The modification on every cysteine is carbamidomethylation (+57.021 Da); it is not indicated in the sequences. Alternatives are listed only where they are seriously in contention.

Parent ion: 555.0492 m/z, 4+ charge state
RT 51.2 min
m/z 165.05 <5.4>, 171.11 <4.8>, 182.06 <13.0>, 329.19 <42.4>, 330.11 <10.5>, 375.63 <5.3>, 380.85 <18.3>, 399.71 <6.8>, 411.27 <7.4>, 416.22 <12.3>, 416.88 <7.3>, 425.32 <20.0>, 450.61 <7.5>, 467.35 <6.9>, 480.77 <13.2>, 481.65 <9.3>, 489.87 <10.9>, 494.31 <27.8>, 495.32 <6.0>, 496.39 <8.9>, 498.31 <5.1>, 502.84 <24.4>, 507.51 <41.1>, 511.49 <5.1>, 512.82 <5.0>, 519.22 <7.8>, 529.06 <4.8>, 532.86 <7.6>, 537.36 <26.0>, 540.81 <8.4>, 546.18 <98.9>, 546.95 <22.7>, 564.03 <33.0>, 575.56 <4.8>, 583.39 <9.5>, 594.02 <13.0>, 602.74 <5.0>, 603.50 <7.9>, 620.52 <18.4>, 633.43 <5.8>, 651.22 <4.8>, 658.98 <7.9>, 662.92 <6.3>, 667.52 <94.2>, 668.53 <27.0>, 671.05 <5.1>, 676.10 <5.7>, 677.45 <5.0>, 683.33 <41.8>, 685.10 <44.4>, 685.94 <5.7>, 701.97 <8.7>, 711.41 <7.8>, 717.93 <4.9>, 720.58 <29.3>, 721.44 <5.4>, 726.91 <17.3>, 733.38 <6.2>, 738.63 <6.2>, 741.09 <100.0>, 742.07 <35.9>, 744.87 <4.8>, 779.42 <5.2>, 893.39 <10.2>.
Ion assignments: 425.32 is y3 +IHR, 496.39 is y4 +A, 583.39 is y5 +S, 711.41 is y6 +Q, 507.51 is y9++ +NTS, 564.03 is y10++ +L, 620.52 is y11++ +L, 685.10 is y12++ +E, 720.58 is y13++ +A, 683.33 is y18+++, 171.11 is b2 +GL, 537.36 is b5 +TQH, 489.87 is b9++, 546.18 is b10++ +L, 519.22 is b5-H2O, 594.02 is b11-H2O++, 480.77 is y13+++ or b9-H2O++
Candidate sequences:
#1 GLTQHQLAELLNTSQSAIHR (99%)
Modified residues: none
Monoisotopic mass: 2216.1662 Da
Precursor mass error: +0.7 ppm
Matched intensity: 39%
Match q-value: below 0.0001
Order not fixed by the main ion series: G1-L2, T3-H5, Q6-L7, N12-S14, I18-R20

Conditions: Species: Cutibacterium granulosum DSM 20700. Digestion of the proteins employed trypsin. MS/MS on Orbitrap Fusion Lumos, fragmentation by CID. MS2 resolution: low (0.5 m/z tolerance).